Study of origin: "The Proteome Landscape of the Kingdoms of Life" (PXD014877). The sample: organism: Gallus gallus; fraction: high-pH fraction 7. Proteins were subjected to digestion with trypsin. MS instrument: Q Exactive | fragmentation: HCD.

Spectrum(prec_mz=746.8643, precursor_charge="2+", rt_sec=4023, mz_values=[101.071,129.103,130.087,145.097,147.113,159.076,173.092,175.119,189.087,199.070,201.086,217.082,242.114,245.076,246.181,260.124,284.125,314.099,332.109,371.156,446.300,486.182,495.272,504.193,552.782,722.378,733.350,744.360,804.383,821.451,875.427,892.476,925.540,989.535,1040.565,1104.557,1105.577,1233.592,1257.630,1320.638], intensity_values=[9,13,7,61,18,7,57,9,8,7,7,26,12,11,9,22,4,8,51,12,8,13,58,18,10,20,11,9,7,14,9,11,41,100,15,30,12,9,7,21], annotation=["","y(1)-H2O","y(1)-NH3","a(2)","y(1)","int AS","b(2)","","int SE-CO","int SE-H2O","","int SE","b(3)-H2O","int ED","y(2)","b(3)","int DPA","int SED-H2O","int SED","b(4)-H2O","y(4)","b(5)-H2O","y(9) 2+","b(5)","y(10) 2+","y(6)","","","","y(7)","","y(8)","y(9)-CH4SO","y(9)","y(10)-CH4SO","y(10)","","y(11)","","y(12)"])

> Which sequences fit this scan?
TASEDPAVM[+15.9949]ETVVK, firm, 99%